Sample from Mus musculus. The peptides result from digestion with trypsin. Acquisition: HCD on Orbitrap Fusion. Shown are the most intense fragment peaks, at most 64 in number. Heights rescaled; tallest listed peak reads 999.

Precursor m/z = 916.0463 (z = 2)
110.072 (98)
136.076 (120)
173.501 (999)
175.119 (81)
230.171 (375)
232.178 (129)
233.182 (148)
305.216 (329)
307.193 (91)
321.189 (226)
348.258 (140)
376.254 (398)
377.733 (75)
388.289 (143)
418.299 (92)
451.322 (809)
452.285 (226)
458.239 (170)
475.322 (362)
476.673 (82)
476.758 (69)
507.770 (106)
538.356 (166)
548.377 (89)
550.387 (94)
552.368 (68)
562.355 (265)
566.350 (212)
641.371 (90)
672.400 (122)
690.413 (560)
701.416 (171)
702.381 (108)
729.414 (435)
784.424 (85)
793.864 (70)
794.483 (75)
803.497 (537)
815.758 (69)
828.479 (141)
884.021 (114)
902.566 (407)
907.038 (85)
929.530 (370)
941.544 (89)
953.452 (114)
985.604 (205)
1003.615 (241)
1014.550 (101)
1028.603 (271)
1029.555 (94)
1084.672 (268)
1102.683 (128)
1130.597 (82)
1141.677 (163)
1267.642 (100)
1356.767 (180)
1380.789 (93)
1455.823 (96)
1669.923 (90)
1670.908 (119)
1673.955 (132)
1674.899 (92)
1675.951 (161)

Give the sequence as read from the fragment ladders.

The precursor m/z of 916.0463 at charge 2+ translates to a neutral mass of 1830.078 Da.

Reading from the C-terminal end, the y series starts at water plus a proton (19.018):
y1 451.322: +432.304 = K(+304.21)
y2 566.350: +115.028 = D
y3 729.414: +163.064 = Y
y4 828.479: +99.065 = V
y5 929.530: +101.051 = T
y6 1028.603: +99.073 = V
y7 1141.677: +113.074 = L/I
y9 1356.767: +215.090 = a gap (could be N + T, or Q + S, in either order)
Difference between MH+ and the last y ion: 474.32 = a gap (could be A + V, or G + L/I, after taking off the terminal +304.21, in either order)

b series (read from the N-terminus; start 1.007, a proton):
b1 376.254: +375.247 = A with the terminal +304.21
b2 475.322: +99.068 = V
b3 562.355: +87.033 = S
b4 690.413: +128.058 = Q
b5 803.497: +113.084 = L/I
b6 902.566: +99.069 = V
b7 1003.615: +101.049 = T
b8 1102.683: +99.068 = V
Step from the final b ion to the whole peptide (MH+ - H2O): 710.39 = a stretch that the mass alone does not identify

The peptide assignment is (tmtpro)-AVSQIVTVYDK(tmtpro), for which the calculated mass is 1830.075 Da. Caveat: nothing in these steps tells L from I.

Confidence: confident, 99%
Interpreted peaks: 136.076 (immonium Y), 305.216 (intact tag), 348.258 (a1), 376.254 (b1), 451.322 (y1), 475.322 (b2), 562.355 (b3), 566.350 (y2), 672.400 (b4-H2O), 690.413 (b4), 729.414 (y3), 803.497 (b5), 828.479 (y4), 902.566 (b6), 907.038 (prec-H2O^2+), 929.530 (y5), 985.604 (b7-H2O), 1003.615 (b7), 1028.603 (y6), 1084.672 (b8-H2O), 1102.683 (b8), 1141.677 (y7), 1356.767 (y9)